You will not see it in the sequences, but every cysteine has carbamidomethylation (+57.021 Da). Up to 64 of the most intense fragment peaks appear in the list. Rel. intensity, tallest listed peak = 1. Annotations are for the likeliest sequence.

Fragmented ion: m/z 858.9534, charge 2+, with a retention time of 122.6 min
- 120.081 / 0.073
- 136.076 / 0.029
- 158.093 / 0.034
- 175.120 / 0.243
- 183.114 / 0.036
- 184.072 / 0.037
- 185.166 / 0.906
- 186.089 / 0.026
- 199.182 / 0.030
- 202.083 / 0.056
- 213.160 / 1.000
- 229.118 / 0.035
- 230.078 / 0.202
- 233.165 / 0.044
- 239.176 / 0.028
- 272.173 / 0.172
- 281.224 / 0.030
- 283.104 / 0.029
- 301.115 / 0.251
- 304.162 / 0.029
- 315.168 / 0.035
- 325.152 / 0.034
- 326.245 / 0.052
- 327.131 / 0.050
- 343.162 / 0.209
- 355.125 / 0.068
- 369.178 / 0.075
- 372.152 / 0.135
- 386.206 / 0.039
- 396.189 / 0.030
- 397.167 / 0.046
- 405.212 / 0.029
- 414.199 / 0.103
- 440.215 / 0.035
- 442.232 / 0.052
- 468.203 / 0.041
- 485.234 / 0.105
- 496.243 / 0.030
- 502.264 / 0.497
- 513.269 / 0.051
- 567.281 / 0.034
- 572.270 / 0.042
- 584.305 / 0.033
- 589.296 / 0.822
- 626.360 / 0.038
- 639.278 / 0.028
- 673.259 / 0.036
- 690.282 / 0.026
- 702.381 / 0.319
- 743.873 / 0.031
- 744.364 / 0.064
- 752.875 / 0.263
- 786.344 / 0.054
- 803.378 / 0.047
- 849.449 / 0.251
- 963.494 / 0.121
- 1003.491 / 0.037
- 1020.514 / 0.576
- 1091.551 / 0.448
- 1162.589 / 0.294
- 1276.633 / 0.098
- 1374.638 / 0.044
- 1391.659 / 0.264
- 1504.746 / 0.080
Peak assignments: 120.081 (immonium F), 158.093 (y1-NH3), 175.120 (y1), 185.166 (a2), 186.089 (NA internal), 202.083 (N[+0.9840]N-CO internal), 213.160 (b2), 229.118 (IN[+0.9840] internal), 230.078 (N[+0.9840]N internal), 301.115 (N[+0.9840]NA internal), 304.162 (y2), 326.245 (b3), 343.162 (IN[+0.9840]N internal), 372.152 (N[+0.9840]NAA internal), 405.212 (y3), 414.199 (IN[+0.9840]NA internal), 442.232 (VIN[+0.9840]N internal), 485.234 (y4-NH3), 502.264 (y4), 572.270 (y5-NH3), 589.296 (y5), 702.381 (y6), 743.873 (y14-H2O^2), 744.364 (y14-NH3^2), 752.875 (y14^2), 849.449 (y7), 963.494 (y8), 1003.491 (y9-NH3), 1020.514 (y9), 1091.551 (y10), 1162.589 (y11), 1276.633 (y12), 1374.638 (y13-NH3), 1391.659 (y13), 1504.746 (y14)
Proposed peptide: IVIN[+0.9840]NAAGNFISPTER (confidence 0.98)
Modified residues: deamidation on N4
Formula: C75H121N21O25
Error: +4.7 ppm
Explained intensity: 86%
Cleavages seen: 14 of 15
From protein: 2,4-dienoyl-CoA reductase [(3E)-enoyl-CoA-producing], mitochondrial (DECR1, Q16698)
Residues: 140-155
Species: Homo sapiens
Order not shown by the fragments: I1-V2

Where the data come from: Organism: Homo sapiens. Sample conditions: method: Q Exactive, LC-MS/MS. Fragmentation method: HCD.